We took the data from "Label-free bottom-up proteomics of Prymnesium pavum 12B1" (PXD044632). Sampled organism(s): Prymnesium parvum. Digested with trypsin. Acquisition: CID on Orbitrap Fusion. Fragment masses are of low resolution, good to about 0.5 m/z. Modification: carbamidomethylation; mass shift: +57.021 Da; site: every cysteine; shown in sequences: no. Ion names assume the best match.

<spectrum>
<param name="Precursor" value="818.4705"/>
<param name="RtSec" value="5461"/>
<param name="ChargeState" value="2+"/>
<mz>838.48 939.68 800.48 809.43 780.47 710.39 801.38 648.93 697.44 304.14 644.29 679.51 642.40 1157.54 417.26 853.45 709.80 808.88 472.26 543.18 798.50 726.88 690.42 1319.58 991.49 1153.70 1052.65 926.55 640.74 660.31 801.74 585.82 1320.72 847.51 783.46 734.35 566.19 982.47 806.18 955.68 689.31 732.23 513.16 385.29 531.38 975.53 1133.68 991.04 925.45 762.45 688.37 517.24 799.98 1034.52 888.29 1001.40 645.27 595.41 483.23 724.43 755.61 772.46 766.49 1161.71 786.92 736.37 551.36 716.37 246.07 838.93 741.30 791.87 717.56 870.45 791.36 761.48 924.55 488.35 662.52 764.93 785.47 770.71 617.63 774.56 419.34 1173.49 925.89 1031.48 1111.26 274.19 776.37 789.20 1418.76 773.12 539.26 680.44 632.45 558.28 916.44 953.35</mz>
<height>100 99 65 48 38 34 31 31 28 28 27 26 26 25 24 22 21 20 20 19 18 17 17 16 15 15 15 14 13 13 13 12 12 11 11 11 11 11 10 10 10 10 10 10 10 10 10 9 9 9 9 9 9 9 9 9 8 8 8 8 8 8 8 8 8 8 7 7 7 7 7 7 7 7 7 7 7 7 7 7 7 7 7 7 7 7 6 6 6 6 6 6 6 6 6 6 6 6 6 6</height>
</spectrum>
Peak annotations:
y2+ +AR	246.07
y6+	642.40
y8+ +PV	838.48
y9+ +T	939.68
y10+ +L	1052.65
y11+ +T	1153.70
b5+	483.23
b7+ +TL	697.44
b8+ +T	798.50
b7-H2O+	679.51
b8-H2O+	780.47
y7-NH3+ or y14-H2O++	724.43
prec-H2O++	809.43
Possible peptides:
1. VAALQTLTPVPDALAR | probable
Precursor mass error: -5.6 ppm
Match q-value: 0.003
Protein: HEAT repeat domain-containing protein (AB1Y20_017839, A0AB34JMR2)
Protein positions: 75-90
Measured neutral mass: 1634.926 Da
Order not shown by the fragments: V1-Q5, P9-V10, P11-L14, A15-R16